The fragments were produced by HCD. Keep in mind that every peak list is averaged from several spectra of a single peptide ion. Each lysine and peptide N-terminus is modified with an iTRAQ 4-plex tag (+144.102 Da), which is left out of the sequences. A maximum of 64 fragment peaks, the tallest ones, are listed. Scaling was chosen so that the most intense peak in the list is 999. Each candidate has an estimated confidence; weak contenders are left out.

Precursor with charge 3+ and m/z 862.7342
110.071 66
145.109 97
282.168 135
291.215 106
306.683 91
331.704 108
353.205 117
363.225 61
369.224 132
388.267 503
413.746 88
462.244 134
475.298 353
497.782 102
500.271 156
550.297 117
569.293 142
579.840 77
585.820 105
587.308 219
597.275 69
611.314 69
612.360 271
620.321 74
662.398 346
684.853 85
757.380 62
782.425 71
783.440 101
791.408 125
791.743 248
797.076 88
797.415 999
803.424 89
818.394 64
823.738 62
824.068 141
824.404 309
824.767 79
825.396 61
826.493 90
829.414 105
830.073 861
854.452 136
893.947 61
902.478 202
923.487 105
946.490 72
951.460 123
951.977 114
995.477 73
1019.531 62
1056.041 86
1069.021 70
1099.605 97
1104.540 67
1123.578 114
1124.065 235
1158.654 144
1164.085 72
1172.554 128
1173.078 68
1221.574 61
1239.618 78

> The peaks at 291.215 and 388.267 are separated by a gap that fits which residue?
The spacing comes out at 97.052. That corresponds to proline (P), residue mass 97.053.

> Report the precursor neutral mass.
2585.181 Da. Working: subtract the proton mass 1.00728 from the m/z, then multiply by 3.

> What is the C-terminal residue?
Residue: lysine (K).

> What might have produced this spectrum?
HAFSPVAS[Phospho]VES[Phospho]ASGETLHSPK
Estimated confidence: 95%

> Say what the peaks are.
| m/z | ion |
|---|---|
| 830.073 | precursor-H3PO4 3+ |
| 388.267 | y2 |
| 475.298 | y3 |
| 612.360 | y4 |
| 587.308 | b4 |
| 500.271 | b3 |
| 569.293 | b4-H2O |
| 854.452 | b7 |
| 282.168 | b1 |
| 462.244 | b8-H3PO4 2+ |
| 951.460 | y17-H3PO4 2+ |
| 550.297 | y9 2+ |
| 353.205 | b2 |
| 951.977 | y17-H3PO4 2+ iso1 |
| 291.215 | y1 |
| 585.820 | y10 2+ |
| 923.487 | b8-H3PO4 |
| 497.782 | y8-H2O 2+ |
| 783.440 | b6 |
| 145.109 | tag ion |
| 1099.605 | y9 |
| 306.683 | y4 2+ |
| 826.493 | y6 |
| 413.746 | y6 2+ |
| 684.853 | y12-H3PO4 2+ |
| 620.321 | y11-H3PO4 2+ |
| 110.071 | Imm-H |
| 363.225 | y5 2+ |

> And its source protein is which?
Alpha-2-HS-glycoprotein (Ahsg, P29699), residues 302 to 322.

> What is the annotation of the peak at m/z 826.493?
m/z 826.493, ion y6, the last 6 residues (TLHSPK), charge 1+.

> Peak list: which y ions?
y1, y2, y3, y4, y5, y6, y9 and y10.